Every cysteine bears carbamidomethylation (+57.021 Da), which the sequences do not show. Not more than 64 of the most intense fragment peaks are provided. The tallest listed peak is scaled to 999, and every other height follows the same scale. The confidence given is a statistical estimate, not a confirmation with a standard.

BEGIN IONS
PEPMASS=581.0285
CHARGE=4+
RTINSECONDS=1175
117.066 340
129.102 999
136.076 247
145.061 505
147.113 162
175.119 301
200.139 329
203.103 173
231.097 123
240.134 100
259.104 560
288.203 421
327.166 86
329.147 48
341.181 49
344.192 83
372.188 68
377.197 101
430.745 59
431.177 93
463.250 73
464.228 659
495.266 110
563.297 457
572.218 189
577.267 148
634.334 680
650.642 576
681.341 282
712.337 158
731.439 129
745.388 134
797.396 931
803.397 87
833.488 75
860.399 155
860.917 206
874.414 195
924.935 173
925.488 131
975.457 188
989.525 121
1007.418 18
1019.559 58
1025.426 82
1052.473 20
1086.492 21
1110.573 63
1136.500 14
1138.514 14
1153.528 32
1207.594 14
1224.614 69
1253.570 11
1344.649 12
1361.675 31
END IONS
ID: SGNLTEDDKHNNAKYAVSMAR
Est. probability: 99%
PTMs: none
Theoretical neutral mass: 2320.0866 Da
Mass error: -0.7 ppm
Bonds covered: 15 of 20
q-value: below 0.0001
Protein's organism: Homo sapiens
Observed mass: 2320.085 Da
Residues the ladder does not order: S1-G2, E6-D8, N12-A13, M19-A20
What each peak is:
- a2, 117.066
- Y immonium, 136.076
- b2, 145.061
- y1, 175.119
- internal-AK, 200.139
- internal-TE-CO, 203.103
- internal-TE, 231.097
- b3, 259.104
- a4, 344.192
- b4, 372.188
- y3, 377.197
- y8^2+, 463.250
- y4, 464.228
- y5, 563.297
- y6, 634.334
- y17^3+, 650.642
- y12^2+, 681.341
- y13^2+, 745.388
- y7, 797.396
- y16^2+, 924.935
- y8, 925.488
- y17^2+, 975.457
- y10, 1110.573
- y11-NH3, 1207.594
- y11, 1224.614
- y12-NH3, 1344.649
- y12, 1361.675

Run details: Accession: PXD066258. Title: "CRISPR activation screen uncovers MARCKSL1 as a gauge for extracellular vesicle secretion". The sample is from Homo sapiens. Enzyme: trypsin. Fragmentation technique: HCD.